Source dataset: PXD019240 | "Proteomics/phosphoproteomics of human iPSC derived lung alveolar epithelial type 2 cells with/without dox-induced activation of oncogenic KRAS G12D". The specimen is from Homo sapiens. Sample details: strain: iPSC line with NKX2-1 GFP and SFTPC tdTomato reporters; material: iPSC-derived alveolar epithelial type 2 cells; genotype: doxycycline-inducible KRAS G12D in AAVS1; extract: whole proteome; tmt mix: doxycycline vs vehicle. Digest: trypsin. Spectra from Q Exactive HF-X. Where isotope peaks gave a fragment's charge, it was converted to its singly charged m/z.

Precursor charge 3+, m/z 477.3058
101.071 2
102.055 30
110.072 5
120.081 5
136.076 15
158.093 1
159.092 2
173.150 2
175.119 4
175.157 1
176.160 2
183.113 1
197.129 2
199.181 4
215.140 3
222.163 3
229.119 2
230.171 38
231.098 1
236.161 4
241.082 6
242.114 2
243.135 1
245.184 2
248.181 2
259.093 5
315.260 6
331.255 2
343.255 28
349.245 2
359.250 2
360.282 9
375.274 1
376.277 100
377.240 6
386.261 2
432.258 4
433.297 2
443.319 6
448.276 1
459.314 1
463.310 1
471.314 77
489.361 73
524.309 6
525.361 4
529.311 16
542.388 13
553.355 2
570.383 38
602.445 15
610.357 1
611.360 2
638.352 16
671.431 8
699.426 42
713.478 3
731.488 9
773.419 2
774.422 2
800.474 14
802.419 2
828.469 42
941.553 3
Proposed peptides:
* [+229.1629]-LQVEELLK[+229.1629] | low
* [+229.1629]-LQVEEILK[+229.1629] | low
Observed mass: 1428.896 Da
Labelled peaks for the leading candidate: 376.277 = y1; 489.361 = y2; 245.184 = y2^2+; 602.445 = y3; 731.488 = y4; 343.255 = b1; 471.314 = b2; 570.383 = b3; 699.426 = b4; 828.469 = b5; 941.553 = b6; 359.250 = y1-NH3; 713.478 = y4-H2O; 553.355 = b3-NH3; 315.260 = a1; 443.319 = a2; 542.388 = a3; 671.431 = a4; 800.474 = a5; 215.140 = int(EL-CO); 229.119 = int(VE); 231.098 = int(EE-CO); 241.082 = int(EE-H2O); 243.135 = int(EL); 259.093 = int(EE); 101.071 = immonium Q; 102.055 = immonium E; 230.171 = tag ion